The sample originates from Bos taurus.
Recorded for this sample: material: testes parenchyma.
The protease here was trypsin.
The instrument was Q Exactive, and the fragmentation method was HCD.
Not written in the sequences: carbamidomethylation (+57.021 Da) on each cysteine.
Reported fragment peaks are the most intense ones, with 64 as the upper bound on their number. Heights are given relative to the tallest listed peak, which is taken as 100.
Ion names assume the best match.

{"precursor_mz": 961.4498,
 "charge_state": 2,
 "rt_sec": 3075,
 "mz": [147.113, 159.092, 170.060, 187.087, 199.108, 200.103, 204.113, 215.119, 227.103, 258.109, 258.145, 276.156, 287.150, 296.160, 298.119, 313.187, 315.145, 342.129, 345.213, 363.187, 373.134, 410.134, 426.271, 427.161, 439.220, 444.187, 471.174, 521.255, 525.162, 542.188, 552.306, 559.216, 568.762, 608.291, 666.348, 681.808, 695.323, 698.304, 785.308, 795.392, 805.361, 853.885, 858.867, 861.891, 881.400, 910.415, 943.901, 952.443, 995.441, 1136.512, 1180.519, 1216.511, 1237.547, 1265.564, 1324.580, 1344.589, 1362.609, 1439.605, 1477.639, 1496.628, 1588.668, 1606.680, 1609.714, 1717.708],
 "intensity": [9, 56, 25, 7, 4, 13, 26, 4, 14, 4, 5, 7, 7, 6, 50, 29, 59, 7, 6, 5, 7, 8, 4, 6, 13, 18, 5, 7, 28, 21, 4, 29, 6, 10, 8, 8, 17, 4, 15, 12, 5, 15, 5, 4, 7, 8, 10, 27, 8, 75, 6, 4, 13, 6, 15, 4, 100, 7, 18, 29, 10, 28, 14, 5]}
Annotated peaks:
y1	147.113
W immonium	159.092
b2	200.103
b3-NH3	296.160
b3	313.187
y3	363.187
b4	426.271
y5	521.255
y6	608.291
y7	695.323
y16(2+)	805.361
y17(2+)	861.891
y8	881.400
parent-H2O(2+)	952.443
y9	995.441
y11	1180.519
y12	1237.547
y13	1324.580
y14	1439.605
y15	1496.628
y16	1609.714
Top candidate: QALLGDSGGQNWSSGTTDK
Confidence: almost certain, 99%
PTMs: none
Formula: C79H124N24O32
Precursor mass error: +1.9 ppm
Intensity explained: 29%
Backbone bonds with an ion: 14 of 18
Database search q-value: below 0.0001
Protein: STX6 protein (STX6, A2VE18)
Residues: 121-139
Neutral mass: 1920.885 Da
Stretches of unproven order: Q1-A2, G9-Q10, G15-T16, T17-D18
Likely interfering peptide: WQEDPEPEDENLYEK, 2+, precursor 960.91. Ions: y2 276.156, b2 315.145, y3 439.220, b3 444.187, y4 552.306, b4 559.216, y5 666.348, b6 785.308, y6 795.392, y7 910.415, y9 1136.512, y11 1362.609, y12 1477.639, y13 1606.680